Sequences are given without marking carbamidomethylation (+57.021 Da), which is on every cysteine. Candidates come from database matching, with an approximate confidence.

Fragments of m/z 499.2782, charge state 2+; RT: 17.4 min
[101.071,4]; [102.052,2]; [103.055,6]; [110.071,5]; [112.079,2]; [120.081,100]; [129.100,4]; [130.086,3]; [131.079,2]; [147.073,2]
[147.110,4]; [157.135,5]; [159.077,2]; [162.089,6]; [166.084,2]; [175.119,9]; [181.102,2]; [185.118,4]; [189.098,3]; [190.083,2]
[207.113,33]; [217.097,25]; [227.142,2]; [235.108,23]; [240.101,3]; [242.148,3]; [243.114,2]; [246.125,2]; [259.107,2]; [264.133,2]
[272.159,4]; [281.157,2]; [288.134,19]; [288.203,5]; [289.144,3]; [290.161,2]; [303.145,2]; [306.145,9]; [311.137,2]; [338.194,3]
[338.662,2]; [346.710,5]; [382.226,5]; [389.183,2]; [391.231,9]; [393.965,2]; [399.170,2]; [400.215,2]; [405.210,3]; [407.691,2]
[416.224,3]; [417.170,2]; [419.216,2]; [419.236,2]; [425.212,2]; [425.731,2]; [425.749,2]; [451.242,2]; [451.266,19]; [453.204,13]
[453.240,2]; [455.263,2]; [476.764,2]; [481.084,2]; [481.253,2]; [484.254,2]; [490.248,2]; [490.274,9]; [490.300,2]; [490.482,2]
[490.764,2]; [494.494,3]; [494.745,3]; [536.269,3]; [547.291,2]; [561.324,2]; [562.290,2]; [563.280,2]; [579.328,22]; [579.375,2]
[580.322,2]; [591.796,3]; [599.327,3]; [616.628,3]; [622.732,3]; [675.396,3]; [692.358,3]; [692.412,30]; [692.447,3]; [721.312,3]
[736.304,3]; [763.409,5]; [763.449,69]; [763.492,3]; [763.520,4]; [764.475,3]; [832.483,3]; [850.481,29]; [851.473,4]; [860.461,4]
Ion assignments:
* 175.12 = y1 +R
* 288.20 = y2 +L
* 451.27 = y3 +Y
* 579.33 = y4 +Q
* 290.16 = y4^2+
* 692.41 = y5 +L
* 346.71 = y5^2+
* 763.45 = y6 +A
* 382.23 = y6^2+
* 850.48 = y7 +S
* 425.75 = y7^2+
* 235.11 = b2 +FS
* 306.15 = b3 +A
* 419.24 = b4 +L
* 547.29 = b5 +Q
* 338.19 = y5-NH3^2+
* 832.48 = y7-H2O
* 217.10 = b2-H2O
* 288.13 = b3-H2O
* 207.11 = a2
* 490.27 = precursor-H2O^2+
* 490.76 = precursor-NH3^2+
* 159.08 = int SA
* 101.07 = imm(Q)
* 120.08 = imm(F)
Peptide call: FSALQYLR
Confidence in the match: 99%
Matched intensity: 66%

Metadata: Cleavage enzyme: trypsin. Fragmentation type: HCD.